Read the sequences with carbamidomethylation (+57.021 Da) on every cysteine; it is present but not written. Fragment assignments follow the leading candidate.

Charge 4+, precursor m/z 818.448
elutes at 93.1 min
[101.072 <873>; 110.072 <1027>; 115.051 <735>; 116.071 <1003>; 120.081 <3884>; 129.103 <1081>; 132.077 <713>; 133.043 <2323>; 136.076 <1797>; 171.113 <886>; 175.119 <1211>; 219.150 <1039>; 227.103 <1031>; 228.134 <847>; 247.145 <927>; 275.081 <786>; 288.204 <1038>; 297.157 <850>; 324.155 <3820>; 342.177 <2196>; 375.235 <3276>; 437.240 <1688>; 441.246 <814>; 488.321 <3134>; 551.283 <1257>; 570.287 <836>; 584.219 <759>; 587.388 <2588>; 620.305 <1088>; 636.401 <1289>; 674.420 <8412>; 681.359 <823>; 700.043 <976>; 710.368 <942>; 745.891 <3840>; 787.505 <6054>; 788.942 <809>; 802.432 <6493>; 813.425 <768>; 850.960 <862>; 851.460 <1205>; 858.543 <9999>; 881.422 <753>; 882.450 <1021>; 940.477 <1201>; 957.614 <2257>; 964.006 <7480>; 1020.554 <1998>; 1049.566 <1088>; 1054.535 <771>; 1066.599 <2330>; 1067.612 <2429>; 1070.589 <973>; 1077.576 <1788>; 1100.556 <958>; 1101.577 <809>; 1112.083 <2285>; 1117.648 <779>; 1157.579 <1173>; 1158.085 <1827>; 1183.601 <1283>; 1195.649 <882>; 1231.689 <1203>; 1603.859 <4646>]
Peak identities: y1 +R at 175.119, y2 +L at 288.204, y3 +S at 375.235, y4 +L at 488.321, y5 +V at 587.388, y6 +S at 674.420, y7 +L at 787.505, y8 +A at 858.543, y9 +V at 957.614, y10 +C at 1117.648, y12 +GG at 1231.689, b12^2+ at 710.368, b13^2+ +A at 745.891, b14 +L at 1603.859, b14^2+ at 802.432, b15^2+ +P at 850.960, b17^2+ +PE at 964.006, b18^2+ +I at 1020.554, b20^2+ +GG at 1077.576, b21^2+ +C at 1157.579, int(GG) at 115.051, int(IG) at 171.113, int(PE) at 227.103, int(NL) at 228.134, int(GGC) at 275.081, int(PPE) at 324.155, int(NLN) at 342.177, int(LPPE) at 437.240, int(NLNV) at 441.246, int(PPEIGG) at 551.283, imm H at 110.072, imm C(cam) at 133.043, b15^2+ M+1 at 851.460, b21^2+ M+1 at 1158.085
Top candidate: LTNLNVDRNHLEALPPEIGGCVALSVLSLR
Reliability: 0.99
Competing matches: none
Modified residues: only the fixed ones
Elemental formula: C142H240N42O44S
Share of listed intensity explained: 71%
Species: Homo sapiens
Neutral mass: 3269.763 Da
Order not shown by the fragments: L1-E12, P16-E17

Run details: Sample from Homo sapiens. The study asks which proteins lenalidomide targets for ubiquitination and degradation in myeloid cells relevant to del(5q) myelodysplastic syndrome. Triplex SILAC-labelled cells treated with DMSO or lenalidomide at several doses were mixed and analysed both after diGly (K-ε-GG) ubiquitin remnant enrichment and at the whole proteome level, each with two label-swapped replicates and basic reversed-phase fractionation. Sample conditions: extract: whole proteome; method: triplex SILAC (light/medium/heavy), basic reversed-phase fractionation, Q Exactive; silac mix: light DMSO, medium lenalidomide 1 uM, heavy lenalidomide 10 uM; fraction: 04. Digestion of the proteins employed trypsin. Method used for fragmentation: HCD.